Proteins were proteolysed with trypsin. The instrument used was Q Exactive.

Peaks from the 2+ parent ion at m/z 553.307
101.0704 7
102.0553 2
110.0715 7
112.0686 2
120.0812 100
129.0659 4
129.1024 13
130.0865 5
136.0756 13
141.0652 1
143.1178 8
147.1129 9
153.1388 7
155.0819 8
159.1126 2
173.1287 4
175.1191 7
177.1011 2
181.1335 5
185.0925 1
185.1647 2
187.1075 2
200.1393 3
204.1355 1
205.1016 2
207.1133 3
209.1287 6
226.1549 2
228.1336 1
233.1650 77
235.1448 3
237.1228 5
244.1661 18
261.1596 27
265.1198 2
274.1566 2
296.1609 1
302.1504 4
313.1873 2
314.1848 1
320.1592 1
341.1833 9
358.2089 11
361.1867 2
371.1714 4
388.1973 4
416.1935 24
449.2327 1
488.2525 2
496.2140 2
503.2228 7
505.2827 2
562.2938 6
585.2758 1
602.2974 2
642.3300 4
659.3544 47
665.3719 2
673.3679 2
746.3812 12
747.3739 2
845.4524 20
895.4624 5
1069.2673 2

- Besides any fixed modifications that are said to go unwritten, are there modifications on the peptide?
  Negative.

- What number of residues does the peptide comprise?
  The peptide has 10 residues.

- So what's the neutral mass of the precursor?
  1104.599 Da, i.e. (m/z − 1.00728) × 2.

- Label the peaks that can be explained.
  120.0812: imm(F)
129.1024: y1-H2O
130.0865: y1-NH3
147.1129: y1
155.0819: internal PG
159.1126: internal VS-CO
185.0925: internal SP
187.1075: internal VS
226.1549: y2-H2O
233.1650: a2
244.1661: y2
261.1596: b2
302.1504: internal PGF
341.1833: y3-NH3
358.2089: y3
416.1935: internal PGFN
488.2525: y4-NH3
505.2827: y4
562.2938: y5
642.3300: y6-NH3
659.3544: y6
746.3812: y7
845.4524: y8

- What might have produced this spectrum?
  1. FIVSPGFNPK (confidence 0.99)

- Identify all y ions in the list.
  y1, y2, y3, y4, y5, y6, y7 and y8.